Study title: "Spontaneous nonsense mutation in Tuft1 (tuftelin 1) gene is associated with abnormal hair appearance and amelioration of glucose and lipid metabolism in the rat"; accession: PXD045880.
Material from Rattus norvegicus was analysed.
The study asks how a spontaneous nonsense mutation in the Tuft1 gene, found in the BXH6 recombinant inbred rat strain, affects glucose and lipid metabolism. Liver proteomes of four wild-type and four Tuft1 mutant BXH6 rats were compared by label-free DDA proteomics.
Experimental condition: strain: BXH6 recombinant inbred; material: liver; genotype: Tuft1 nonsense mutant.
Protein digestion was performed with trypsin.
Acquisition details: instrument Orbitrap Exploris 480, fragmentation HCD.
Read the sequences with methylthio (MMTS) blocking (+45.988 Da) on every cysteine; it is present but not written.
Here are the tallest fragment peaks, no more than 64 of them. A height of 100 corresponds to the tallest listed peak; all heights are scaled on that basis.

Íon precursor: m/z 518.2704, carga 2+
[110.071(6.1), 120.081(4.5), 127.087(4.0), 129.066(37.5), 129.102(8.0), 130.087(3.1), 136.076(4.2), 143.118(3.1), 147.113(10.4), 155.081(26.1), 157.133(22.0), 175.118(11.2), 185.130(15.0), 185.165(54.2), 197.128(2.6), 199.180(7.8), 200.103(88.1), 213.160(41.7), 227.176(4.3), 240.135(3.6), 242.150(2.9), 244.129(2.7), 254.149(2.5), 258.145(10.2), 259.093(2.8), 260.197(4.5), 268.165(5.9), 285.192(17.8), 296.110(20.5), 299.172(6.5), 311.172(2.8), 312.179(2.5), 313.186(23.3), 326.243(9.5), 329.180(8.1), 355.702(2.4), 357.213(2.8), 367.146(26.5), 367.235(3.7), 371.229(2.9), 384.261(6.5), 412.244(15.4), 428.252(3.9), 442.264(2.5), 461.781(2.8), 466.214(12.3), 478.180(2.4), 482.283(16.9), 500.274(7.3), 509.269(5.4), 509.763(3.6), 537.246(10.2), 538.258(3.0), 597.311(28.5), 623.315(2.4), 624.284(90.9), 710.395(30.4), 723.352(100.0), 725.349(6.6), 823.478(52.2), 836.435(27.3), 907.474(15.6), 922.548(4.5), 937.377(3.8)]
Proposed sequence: GAALVSAVACK - confident
Mods: only the fixed ones
Elemental formula: C43H78N12O13S2
Precursor mass error: +0.9 ppm
Explained intensity: 57%
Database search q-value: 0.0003
Precursor neutral mass: 1034.526 Da
Ions assigned:
723.35  y7
624.28  y6
200.10  b3
129.07  b2
836.44  y8
367.15  y3
313.19  b4
157.13  int. AL-CO
296.11  y2
285.19  a4
907.47  y9
185.13  int. AL
466.21  y4
147.11  y1
258.15  int. VSA
329.18  int. SAVA
129.10  y1-H2O
509.27  parent-H2O(2+)
240.14  int. VSA-H2O
130.09  y1-NH3
242.15  int. AVA
371.23  int. ALVS
357.21  int. VSAV
Apparently also in the isolation window: LVLLDGIHR/2 at m/z 518.32, with y1 175.12, b2 213.16, y2 312.18, b3 326.24, y4 482.28, y5 597.31, y6 710.40, y7 823.48, y8 922.55